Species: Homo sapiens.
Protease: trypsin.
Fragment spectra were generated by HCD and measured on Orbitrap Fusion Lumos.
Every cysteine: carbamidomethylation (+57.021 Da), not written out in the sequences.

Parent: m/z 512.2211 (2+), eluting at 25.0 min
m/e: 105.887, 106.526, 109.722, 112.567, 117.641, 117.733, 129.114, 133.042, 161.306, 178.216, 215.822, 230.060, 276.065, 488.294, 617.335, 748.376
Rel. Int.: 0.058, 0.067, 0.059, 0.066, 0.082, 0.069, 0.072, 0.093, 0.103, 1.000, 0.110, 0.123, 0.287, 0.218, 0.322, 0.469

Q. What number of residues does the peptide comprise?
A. The peptide is 7 residues long.

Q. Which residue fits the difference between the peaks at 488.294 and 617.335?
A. The observed gap, 129.041, agrees with the residue mass of glutamate (E), 129.043.

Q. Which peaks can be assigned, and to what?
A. immonium R 129.114; a1 133.042; b2 276.065; y3 488.294; y4 617.335; y5 748.376

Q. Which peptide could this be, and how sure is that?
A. CDMEAK[GG]R
Certainty: 99%

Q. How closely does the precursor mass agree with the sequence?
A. The expected m/z is 512.2210, making the error +0.3 ppm.

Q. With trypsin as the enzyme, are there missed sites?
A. There are none.

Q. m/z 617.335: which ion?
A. At m/z 617.335 the ion is y4, which denotes the last 4 residues (EAKR), charge 1+.